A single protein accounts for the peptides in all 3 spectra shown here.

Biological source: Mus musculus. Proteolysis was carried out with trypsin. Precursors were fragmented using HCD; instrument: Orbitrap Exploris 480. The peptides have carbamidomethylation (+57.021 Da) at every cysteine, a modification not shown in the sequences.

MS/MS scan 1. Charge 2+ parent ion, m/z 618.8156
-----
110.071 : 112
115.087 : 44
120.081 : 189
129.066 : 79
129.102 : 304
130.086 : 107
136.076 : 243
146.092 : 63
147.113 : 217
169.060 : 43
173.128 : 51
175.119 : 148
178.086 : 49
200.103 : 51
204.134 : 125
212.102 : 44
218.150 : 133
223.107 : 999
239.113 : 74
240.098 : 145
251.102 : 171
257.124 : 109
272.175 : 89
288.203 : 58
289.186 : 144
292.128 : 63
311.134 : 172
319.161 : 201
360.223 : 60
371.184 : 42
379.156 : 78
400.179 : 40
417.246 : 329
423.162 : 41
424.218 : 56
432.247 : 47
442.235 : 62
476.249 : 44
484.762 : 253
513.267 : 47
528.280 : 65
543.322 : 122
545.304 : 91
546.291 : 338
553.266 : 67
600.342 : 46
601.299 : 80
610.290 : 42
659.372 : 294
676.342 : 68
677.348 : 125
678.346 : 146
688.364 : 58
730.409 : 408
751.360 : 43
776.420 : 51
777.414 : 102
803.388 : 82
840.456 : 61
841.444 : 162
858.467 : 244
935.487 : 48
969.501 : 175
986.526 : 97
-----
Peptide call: SYQQALEGAAAK - firm
Assignments:
y1 147.113
y2 218.150
y3 289.186
y4 360.223
y5 417.246
y6 546.291
y7 659.372
y8 730.409
y9 858.467
y10 986.526
b2 251.102
y1-H2O 129.102
y1-NH3 130.086
y6-H2O 528.280
y9-H2O 840.456
y9-NH3 841.444
y10-NH3 969.501
y10-H2O 2+ 484.762
a2 223.107
internal GA 129.066
internal QA 200.103
internal QQ 257.124
internal YQ 292.128
Imm-Y 136.076

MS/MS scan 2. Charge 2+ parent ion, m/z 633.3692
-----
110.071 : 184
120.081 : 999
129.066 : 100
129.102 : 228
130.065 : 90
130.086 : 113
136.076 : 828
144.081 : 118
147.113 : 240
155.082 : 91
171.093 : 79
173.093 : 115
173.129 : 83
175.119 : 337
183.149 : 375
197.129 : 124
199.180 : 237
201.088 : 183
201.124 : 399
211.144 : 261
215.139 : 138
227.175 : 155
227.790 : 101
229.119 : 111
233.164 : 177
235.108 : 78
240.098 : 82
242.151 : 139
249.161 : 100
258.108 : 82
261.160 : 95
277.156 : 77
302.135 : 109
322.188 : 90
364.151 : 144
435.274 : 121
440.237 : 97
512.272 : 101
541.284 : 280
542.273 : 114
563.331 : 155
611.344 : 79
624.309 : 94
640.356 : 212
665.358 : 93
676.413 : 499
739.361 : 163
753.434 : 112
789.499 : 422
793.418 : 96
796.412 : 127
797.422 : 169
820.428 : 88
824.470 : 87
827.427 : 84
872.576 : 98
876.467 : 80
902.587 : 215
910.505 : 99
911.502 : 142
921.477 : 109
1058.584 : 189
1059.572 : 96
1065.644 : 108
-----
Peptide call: EAYLLLQLFR - firm
Assignments:
y1 175.119
y2 322.188
y3 435.274
y4 563.331
y5 676.413
y6 789.499
y7 902.587
y8 1065.644
b2 201.088
b3 364.151
a2 173.093
Imm-F 120.081
Imm-Y 136.076
Apparently also in the isolation window: DLPITEAVFSALVTGHAR, charge 3, m/z 633.01; its peaks: b2 229.119, y4 440.237, y5 541.284, y6 640.356, y7 753.434, y8 824.470, y9 911.502

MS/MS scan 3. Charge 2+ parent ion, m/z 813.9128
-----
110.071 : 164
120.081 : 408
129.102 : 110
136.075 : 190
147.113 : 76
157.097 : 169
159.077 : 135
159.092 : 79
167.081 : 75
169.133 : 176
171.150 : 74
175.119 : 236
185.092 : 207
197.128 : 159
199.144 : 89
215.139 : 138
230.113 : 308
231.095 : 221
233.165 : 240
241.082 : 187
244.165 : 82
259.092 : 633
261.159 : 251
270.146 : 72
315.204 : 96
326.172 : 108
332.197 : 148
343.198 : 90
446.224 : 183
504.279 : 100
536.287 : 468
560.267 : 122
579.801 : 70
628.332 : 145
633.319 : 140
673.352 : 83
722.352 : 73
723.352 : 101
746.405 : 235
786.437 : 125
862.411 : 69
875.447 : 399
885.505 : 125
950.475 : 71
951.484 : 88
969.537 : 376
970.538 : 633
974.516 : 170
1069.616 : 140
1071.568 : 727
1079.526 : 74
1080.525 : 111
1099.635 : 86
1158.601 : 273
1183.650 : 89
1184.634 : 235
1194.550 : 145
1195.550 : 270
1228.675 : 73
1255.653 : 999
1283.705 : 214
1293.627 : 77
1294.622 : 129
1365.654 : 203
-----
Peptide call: EELPSPVELEESLR - firm
Assignments:
y1 175.119
y4 504.279
y5 633.319
y6 746.405
y7 875.447
y8 974.516
y9 1071.568
y9 2+ 536.287
y10 1158.601
y10 2+ 579.801
y11 1255.653
y11 2+ 628.332
b2 259.092
b2-H2O 241.082
a2 231.095
internal PVE 326.172

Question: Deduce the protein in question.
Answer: IQ motif containing GTPase activating protein 3 (Iqgap3, F8VQ29).